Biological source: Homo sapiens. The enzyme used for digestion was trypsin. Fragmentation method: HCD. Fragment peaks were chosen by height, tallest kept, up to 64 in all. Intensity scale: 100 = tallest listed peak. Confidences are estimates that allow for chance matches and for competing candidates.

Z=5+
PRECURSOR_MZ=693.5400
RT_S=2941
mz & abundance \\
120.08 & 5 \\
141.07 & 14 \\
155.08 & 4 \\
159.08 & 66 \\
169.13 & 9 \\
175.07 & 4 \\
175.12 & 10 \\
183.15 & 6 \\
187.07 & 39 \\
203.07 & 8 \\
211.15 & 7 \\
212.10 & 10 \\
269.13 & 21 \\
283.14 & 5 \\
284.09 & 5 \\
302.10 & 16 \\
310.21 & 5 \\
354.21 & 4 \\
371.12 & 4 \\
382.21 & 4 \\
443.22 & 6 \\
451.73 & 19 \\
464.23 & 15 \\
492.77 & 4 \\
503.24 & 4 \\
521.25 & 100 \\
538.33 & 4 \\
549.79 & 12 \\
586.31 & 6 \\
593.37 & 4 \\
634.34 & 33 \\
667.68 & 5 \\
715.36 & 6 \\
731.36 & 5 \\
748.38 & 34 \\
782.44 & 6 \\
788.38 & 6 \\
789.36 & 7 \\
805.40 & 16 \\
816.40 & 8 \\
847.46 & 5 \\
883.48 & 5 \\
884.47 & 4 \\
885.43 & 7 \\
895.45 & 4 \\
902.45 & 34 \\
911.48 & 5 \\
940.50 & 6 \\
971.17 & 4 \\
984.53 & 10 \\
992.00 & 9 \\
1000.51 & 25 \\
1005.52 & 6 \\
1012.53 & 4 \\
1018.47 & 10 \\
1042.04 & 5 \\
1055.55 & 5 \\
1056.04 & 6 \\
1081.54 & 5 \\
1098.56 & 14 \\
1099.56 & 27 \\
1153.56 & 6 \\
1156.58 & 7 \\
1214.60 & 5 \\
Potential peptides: {"DADSTEFRPNAPVPLVIDM[+15.9949]PEHNPGNLGGTMR": "90%"}
Calculated monoisotopic mass: 3462.6296 Da
Mass error: +9.8 ppm
Intensity explained: 67%
Backbone bonds with an ion: 10 of 31
Stretches of unproven order: D1-A2, S4-E21, H22-N23, G29-M31
Identified fragments:
175.12 y1
464.23 y4
521.25 y5
634.34 y6
748.38 y7
805.40 y8
902.45 y9
451.73 y9^2
1153.56 y11
187.07 b2
302.10 b3
503.24 y5-H2O
731.36 y7-NH3
788.38 y8-NH3
885.43 y9-NH3
443.22 y9-NH3^2
1214.60 y23-NH3^2
284.09 b3-H2O
371.12 b4-H2O
159.08 a2
155.08 internal-PG
175.07 internal-DS-CO
183.15 internal-PL-CO
203.07 internal-DS
211.15 internal-PL
212.10 internal-PN
269.13 internal-NPG
283.14 internal-PNA
310.21 internal-VPL
382.21 internal-NAPV
538.33 internal-PLVID
120.08 imm. F